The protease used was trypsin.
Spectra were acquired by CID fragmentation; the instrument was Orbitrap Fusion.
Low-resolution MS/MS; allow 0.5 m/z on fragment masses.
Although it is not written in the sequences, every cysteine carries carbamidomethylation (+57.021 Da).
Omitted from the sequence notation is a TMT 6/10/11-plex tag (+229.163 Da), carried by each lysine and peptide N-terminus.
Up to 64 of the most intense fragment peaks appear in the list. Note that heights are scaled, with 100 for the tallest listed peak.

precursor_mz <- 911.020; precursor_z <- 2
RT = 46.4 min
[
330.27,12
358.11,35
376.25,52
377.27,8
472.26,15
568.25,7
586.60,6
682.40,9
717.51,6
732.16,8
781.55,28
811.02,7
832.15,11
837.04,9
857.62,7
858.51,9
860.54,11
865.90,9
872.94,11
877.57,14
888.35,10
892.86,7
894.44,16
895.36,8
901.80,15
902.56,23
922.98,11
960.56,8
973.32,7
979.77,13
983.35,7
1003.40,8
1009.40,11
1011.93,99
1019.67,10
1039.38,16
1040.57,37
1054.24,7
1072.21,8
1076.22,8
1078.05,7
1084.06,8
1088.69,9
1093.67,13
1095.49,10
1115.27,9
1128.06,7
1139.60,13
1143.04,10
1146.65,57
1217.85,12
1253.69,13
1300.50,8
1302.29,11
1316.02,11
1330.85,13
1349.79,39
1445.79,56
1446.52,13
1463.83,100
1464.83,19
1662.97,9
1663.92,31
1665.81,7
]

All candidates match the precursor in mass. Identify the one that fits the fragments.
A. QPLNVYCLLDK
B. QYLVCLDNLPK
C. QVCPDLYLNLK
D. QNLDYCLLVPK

Which one? A, QPLNVYCLLDK. Matching the b and y ions to the spectrum gives 15 for A, 8 for B, 6 for C and 7 for D.

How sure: firm, 99%
Peaks accounted for:
mz,ion
376.25,y1
717.51,y4
877.57,y5
1040.57,y6
1139.60,y7
1253.69,y8
1463.83,y10
358.11,b1
568.25,b3
682.40,b4
781.55,b5
1330.85,b9
1445.79,b10
860.54,y5-NH3
1349.79,y9-NH3
330.27,a1
377.27,y1 isotope
1464.83,y10 isotope